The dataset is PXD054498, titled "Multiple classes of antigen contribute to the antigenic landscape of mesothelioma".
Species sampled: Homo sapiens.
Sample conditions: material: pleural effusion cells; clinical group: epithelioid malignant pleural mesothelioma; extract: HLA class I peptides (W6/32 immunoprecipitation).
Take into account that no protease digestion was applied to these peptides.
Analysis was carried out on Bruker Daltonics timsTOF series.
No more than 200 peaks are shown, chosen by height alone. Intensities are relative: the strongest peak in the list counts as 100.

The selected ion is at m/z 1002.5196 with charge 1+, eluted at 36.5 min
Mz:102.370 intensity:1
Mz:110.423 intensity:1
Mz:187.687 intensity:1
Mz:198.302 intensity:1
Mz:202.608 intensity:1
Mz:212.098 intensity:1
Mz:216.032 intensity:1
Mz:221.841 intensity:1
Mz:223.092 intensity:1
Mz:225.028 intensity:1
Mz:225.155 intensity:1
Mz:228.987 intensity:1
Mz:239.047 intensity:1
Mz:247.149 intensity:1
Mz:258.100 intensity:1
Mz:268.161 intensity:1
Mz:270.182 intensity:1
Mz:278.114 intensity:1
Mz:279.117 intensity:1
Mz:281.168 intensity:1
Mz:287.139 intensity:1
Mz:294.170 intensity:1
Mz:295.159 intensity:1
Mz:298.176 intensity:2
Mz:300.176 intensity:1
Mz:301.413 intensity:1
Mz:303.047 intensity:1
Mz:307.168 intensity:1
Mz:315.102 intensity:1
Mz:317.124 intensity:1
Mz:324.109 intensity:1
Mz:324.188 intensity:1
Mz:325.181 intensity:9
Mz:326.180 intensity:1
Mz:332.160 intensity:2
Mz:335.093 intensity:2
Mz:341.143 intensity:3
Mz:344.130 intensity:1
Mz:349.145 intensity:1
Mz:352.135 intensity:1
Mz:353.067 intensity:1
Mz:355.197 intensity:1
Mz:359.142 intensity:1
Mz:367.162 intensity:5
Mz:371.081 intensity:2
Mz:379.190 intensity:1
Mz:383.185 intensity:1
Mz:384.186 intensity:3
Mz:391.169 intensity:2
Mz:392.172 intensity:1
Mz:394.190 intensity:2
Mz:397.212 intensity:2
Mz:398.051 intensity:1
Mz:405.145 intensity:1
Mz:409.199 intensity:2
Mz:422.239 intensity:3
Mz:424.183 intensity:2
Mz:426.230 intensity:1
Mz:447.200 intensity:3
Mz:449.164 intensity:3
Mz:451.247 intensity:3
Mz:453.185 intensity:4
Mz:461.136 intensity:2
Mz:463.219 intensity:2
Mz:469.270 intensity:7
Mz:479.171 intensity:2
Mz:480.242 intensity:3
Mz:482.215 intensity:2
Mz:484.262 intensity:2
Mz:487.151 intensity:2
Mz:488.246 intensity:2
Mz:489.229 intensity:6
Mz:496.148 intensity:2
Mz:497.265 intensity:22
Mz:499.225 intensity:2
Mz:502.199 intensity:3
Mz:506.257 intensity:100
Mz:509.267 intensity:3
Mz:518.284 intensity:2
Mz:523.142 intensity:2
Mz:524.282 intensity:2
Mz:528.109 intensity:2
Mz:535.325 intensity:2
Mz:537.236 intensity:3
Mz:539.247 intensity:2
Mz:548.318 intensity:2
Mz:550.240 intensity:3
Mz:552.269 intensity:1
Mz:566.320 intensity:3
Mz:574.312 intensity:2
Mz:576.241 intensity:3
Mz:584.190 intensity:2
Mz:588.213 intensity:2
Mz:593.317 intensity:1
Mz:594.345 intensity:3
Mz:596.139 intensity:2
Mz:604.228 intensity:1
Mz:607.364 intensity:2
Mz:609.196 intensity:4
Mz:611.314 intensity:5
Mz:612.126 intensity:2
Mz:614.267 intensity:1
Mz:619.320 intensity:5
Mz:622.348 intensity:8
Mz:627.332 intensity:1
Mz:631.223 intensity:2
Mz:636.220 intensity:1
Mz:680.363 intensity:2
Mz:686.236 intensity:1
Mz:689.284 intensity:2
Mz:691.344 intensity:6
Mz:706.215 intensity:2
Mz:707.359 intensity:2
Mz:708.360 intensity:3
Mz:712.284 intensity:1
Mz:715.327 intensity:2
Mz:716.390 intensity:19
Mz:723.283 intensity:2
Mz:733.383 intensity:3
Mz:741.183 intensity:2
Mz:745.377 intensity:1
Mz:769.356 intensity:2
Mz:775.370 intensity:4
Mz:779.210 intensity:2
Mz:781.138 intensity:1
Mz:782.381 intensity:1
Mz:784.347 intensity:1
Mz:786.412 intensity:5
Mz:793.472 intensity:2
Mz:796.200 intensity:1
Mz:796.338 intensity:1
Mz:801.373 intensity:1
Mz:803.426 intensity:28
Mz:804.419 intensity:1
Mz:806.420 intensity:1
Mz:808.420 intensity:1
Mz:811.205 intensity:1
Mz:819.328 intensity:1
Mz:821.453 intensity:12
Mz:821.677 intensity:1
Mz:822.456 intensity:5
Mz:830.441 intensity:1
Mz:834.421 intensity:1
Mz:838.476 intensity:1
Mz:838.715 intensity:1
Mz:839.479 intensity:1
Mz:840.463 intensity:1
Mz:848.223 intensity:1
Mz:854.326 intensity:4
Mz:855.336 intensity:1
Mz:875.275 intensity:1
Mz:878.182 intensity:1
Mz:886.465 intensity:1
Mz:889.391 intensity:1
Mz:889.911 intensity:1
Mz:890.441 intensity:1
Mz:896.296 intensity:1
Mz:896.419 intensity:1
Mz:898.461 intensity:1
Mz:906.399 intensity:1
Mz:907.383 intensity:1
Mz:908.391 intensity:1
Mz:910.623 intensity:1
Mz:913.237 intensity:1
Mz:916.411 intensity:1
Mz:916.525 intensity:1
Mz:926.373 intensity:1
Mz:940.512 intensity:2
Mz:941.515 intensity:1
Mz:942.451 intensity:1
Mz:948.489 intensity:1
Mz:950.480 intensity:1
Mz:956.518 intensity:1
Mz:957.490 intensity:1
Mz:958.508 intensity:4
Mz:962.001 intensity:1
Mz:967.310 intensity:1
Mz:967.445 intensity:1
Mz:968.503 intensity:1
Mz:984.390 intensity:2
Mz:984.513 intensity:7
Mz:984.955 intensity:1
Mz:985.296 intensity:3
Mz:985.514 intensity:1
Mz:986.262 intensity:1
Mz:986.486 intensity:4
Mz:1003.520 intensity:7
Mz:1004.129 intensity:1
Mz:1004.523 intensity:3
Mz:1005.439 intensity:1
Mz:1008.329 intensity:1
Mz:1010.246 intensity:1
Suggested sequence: AQSPIPNLY
Match confidence: 0.99
Modified residues: none
Molecular formula: C46H71N11O14
Monoisotopic mass: 1001.5182 Da
Mass error: -5.9 ppm
Bond coverage: 7 of 8
Species: Homo sapiens
Precursor neutral mass: 1001.512 Da
Order taken from the database: A1-Q2
Peak identities:
int. PN	212.098
b3	287.139
y2	295.159
int. SPI	298.176
int. IPN	325.181
int. IPN iso1	326.180
b4-NH3	367.162
b4	384.186
y3	409.199
int. PIPN	422.239
int. QSPI	426.230
a5	469.270
b5-NH3	480.242
y4-H2O	488.246
y4-NH3	489.229
b5	497.265
y4	506.257
int. PIPNL	535.325
y5	619.320
a7	680.363
b7-NH3	691.344
b7	708.360
y6	716.390
y7-NH3	786.412
y7	803.426
b8-NH3	804.419
b8	821.453
b8 iso1	822.456
precursor-H2O	984.513
precursor-H2O iso1	985.514